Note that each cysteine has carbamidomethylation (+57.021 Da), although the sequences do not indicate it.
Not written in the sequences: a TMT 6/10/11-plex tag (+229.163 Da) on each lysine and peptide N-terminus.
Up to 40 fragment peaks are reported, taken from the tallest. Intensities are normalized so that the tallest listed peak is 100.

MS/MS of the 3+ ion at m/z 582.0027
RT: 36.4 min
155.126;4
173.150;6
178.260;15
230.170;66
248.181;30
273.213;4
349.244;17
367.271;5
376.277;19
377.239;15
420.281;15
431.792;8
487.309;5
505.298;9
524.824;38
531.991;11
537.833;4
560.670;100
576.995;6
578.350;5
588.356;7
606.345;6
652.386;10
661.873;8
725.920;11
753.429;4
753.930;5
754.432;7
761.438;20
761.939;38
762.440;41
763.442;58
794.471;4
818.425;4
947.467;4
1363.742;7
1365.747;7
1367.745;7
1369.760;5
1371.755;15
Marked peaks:
* 230.170 = intact tag
* 349.244 = a1
* 367.271 = y2++
* 376.277 = y1
* 377.239 = b1
* 431.792 = y3++
* 487.309 = y4-H2O++
* 505.298 = b2
* 560.670 = precursor-CH4SO+++
* 578.350 = a3
* 606.345 = b3
* 818.425 = b5-CH4SO
* 947.467 = b6-CH4SO
First choice: FQTM[Oxidation]EEKK
Posterior probability: 0.90
Other contenders: none close
Theoretical neutral mass: 1742.9845 Da | Mass error: +1.0 ppm | Protein: Large ribosomal subunit protein uL3 (Rpl3, A0A8C2MUL9) | Species: Cricetulus griseus | Measured neutral mass: 1742.986 Da

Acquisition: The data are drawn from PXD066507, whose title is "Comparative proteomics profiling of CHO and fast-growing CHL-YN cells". Species: Cricetulus griseus. Recorded for this sample: tmt channels: CHO-K1-IgG cells, CHL-YN-IgG cells, lung tissue (triplicates); fraction: 24. Digestion enzyme: trypsin. The mass spectrometer used was Orbitrap Fusion Lumos, with HCD as the fragmentation method.